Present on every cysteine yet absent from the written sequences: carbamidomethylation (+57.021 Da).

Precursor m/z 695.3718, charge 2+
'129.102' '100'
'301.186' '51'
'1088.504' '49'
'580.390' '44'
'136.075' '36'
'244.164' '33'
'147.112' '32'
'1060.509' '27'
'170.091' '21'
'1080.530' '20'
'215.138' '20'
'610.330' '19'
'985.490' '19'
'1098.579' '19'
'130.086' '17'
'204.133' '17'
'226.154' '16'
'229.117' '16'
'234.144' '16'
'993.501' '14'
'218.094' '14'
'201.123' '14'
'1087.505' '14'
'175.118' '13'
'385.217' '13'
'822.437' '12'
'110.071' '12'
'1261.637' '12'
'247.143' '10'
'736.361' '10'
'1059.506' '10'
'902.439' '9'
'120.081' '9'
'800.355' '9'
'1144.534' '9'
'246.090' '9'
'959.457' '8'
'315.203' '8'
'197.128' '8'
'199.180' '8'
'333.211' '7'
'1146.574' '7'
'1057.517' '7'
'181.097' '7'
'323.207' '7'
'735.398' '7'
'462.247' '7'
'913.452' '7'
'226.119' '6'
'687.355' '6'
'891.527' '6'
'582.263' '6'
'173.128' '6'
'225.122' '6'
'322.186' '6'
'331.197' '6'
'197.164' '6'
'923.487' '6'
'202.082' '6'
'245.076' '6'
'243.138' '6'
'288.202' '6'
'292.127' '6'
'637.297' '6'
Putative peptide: KYLYSGLSYAPK
Estimated confidence: near certain, 99%
Lower-ranked matches: none close
Molecular formula: C67H100N14O18 | Share of listed intensity explained: 34% | Cleavages seen: 8 of 11 | Observed mass: 1388.729 Da
What each peak is: [(147.112, "y1"), (244.164, "y2"), (315.203, "y3"), (735.398, "y7"), (822.437, "y8"), (985.490, "y9"), (1098.579, "y10"), (1261.637, "y11"), (1146.574, "b10"), (129.102, "y1-H2O"), (130.086, "y1-NH3"), (226.154, "y2-H2O"), (1057.517, "b9-H2O"), (136.075, "Imm-Y")]

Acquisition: Protease: trypsin. Tandem mass spectra were obtained on Orbitrap Exploris 480 by means of HCD fragmentation.